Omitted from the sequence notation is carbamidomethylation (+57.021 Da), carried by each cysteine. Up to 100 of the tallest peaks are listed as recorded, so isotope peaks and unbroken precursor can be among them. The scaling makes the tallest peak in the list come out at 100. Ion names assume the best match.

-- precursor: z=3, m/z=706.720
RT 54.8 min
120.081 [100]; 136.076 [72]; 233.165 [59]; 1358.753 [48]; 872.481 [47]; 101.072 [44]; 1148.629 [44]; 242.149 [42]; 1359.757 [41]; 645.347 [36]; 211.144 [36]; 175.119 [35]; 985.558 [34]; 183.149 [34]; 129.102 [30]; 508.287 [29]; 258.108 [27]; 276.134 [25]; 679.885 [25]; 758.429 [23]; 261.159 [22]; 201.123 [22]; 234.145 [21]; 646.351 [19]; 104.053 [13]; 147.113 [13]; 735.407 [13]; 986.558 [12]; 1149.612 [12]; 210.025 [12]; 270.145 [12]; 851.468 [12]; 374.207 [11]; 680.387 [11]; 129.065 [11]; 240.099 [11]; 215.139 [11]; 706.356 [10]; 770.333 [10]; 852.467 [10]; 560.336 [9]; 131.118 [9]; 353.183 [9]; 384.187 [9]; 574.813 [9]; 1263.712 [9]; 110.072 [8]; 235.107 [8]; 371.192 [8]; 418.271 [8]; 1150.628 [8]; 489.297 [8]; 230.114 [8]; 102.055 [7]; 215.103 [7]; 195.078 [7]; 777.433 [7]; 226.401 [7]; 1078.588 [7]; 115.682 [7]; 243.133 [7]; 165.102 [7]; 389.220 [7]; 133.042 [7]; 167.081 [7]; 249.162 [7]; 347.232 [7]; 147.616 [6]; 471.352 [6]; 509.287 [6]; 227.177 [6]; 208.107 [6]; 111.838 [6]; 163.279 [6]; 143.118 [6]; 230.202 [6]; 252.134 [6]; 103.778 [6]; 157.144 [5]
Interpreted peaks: 175.119: y1, 508.287: y4, 645.347: y5, 758.429: y6, 872.481: y7, 985.558: y8, 1148.629: y9, 574.813: y9 2+, 1358.753: y11, 679.885: y11 2+, 261.159: b2, 389.220: b3, 233.165: a2, 183.149: internal PL-CO, 211.144: internal PL, 215.139: internal EL-CO, 230.114: internal QE-CO, 235.107: internal AY, 240.099: internal QE-H2O, 243.133: internal EL, 258.108: internal QE, 276.134: internal FQ, 353.183: internal QEL-H2O, 371.192: internal QEL, 374.207: internal PLY, 101.072: imm Q, 102.055: imm E, 110.072: imm H, 120.081: imm F, 136.076: imm Y, 509.287: y4 iso1, 646.351: y5 iso1, 680.387: y11 2+ iso1, 986.558: y8 iso1, 1359.757: y11 iso1
Possible sequences:
* LFQELQ[+0.9840]PLYLNLHAYVR (0.50)
* LFQELQPLYLNLHAYVR picked at isotope +1 (0.40)
Either deamidation, or the instrument picked a heavier isotope.
Protein match: Angiotensin-converting enzyme (ACE, P12821); Precursor neutral mass: 2117.138 Da

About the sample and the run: The sample was obtained from Homo sapiens. Sample details: material: ejaculated spermatozoa. The enzyme used for digestion was trypsin. Fragmentation used: HCD.